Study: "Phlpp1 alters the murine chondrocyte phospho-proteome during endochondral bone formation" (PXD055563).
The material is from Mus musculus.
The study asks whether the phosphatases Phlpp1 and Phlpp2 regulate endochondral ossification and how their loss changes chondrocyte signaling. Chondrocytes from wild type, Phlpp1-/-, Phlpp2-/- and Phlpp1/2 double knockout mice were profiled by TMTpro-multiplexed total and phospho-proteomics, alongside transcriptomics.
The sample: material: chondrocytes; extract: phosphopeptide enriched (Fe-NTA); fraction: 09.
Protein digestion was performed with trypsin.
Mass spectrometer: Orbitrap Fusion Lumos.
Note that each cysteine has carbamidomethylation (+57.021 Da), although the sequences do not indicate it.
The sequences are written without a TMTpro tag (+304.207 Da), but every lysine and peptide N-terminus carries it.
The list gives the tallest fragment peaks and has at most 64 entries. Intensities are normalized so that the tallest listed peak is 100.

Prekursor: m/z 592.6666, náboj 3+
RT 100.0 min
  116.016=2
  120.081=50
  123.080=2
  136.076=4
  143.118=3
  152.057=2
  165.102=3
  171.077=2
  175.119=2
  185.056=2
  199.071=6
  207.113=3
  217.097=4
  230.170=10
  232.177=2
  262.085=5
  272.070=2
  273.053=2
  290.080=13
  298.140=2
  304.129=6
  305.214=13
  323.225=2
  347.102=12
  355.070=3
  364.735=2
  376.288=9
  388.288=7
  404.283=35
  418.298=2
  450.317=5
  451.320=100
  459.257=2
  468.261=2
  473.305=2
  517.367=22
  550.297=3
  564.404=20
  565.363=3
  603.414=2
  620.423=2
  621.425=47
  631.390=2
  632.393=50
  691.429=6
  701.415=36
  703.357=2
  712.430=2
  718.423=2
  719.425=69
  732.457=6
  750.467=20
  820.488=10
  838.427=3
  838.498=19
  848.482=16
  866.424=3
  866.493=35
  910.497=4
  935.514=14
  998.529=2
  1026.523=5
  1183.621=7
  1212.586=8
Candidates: {"VLDSFCEGLK": "very high, 99%"}
Modified residues: only the fixed ones | Precursor mass error: -0.3 ppm | Cleavages seen: 9 of 9 | Precursor neutral mass: 1774.978 Da
Identified fragments: y1 (451.32); b4 (719.43); b3 (632.39); imm F (120.08); y3 (621.43); b4-H2O (701.42); b5 (866.49); b1 (404.28); b2 (517.37); y2 (564.40); y4 (750.47); a5 (838.50); b5-H2O (848.48); int(CE) (290.08); cleaved tag (305.21); int(CEG) (347.10); a1 (376.29); b8 (1212.59); y4-H2O (732.46); a4 (691.43); int(CE-CO) (262.09); b6 (1026.52); y5 (910.50); a6 (998.53); int(CE-H2O) (272.07); y3-H2O (603.41)